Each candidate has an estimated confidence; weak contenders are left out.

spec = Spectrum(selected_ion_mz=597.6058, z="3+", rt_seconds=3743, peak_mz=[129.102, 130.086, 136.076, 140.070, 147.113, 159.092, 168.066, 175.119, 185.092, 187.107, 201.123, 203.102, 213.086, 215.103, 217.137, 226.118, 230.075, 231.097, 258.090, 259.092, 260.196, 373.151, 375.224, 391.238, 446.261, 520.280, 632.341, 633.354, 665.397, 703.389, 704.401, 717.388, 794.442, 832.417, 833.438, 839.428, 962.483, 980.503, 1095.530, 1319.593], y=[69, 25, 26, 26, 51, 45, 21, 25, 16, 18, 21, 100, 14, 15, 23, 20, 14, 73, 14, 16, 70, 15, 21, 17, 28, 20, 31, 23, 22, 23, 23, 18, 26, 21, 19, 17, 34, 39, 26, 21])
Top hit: NDNKPC(cam)TEEAWADLK
Confidence: very strong
Mods: carbamidomethylation on C6
Chemical formula: C75H115N21O28S
Mass error: +0.8 ppm
Share of listed intensity explained: 36%
Cleavages seen: 8 of 14
Observed mass: 1789.796 Da
Peak labels:
y1	147.113
y2	260.196
y3	375.224
y4	446.261
y5	632.341
y7	832.417
y11	1319.593
b2	230.075
y1-H2O	129.102
y1-NH3	130.086
WAD internal	373.151
immonium W	159.092

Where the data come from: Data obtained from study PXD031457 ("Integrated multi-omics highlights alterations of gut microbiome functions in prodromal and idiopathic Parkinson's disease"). Experimental condition: organism: human gut metagenome; material: feces. Proteins were proteolysed with trypsin. The spectra were recorded on Q Exactive HF.